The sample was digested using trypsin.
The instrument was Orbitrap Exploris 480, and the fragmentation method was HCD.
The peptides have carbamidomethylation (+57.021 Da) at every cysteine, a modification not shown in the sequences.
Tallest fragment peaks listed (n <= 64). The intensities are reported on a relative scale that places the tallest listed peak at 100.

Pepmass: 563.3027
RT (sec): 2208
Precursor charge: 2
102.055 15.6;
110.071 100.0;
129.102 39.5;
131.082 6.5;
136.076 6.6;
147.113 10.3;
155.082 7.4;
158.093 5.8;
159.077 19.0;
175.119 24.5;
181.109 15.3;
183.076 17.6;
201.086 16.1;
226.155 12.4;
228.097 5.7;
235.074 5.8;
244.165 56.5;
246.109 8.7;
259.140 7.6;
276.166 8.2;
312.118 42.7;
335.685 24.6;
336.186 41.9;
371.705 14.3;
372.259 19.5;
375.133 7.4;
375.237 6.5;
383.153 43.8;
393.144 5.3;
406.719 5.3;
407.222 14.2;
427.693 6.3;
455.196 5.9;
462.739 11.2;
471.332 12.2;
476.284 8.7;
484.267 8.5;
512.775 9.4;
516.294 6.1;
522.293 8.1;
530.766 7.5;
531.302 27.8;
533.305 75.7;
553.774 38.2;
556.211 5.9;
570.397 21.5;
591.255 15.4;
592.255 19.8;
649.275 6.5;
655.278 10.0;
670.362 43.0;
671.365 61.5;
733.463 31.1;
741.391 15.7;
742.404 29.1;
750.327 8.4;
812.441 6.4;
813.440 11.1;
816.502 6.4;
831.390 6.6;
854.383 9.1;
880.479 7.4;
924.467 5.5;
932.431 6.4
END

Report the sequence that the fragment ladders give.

Given a precursor m/z of 563.3027 and a charge of 2+, the neutral mass equals 1124.591 Da.

From a start of water plus a proton (19.018), the y ions read from the C-terminal end:
y1 147.113: +128.095 = K
y2 244.165: +97.052 = P
y3 372.259: +128.094 = K
y4 471.332: +99.073 = V
y5 570.397: +99.065 = V
y6 733.463: +163.066 = Y
y7 880.479: +147.016 = M(+15.99)
What remains between the final y ion and the whole peptide (MH+)? 245.12 = an open gap

b ladder from the N-terminus, baseline proton = 1.007:
b2 159.077: +158.070 = maybe A + S, or G + T; order not shown
b3 246.109: +87.032 = S
b4 393.144: +147.035 = M(+15.99)
b5 556.211: +163.067 = Y
b6 655.278: +99.067 = V

Reading, N- to C-terminus: {158.070}SM[Oxidation]YVVKPK (unresolved stretches are given as masses).

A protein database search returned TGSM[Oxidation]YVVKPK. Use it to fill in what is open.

TG accounts for the 158.070 gap (calc. 158.069).
Peptide mass: 1124.590 Da (calculated).

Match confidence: 99%
Annotated peaks: 129.102: y1-H2O | 131.082: a2 | 136.076: Y immonium | 147.113: y1 | 159.077: b2 | 226.155: y2-H2O | 228.097: b3-H2O | 244.165: y2 | 246.109: b3 | 372.259: y3 | 375.133: b4-H2O | 393.144: b4 | 471.332: y4 | 484.267: y8++ | 512.775: y9++ | 531.302: precursor-CH4SO++ | 556.211: b5 | 570.397: y5 | 655.278: b6 | 733.463: y6 | 816.502: y7-CH4SO | 880.479: y7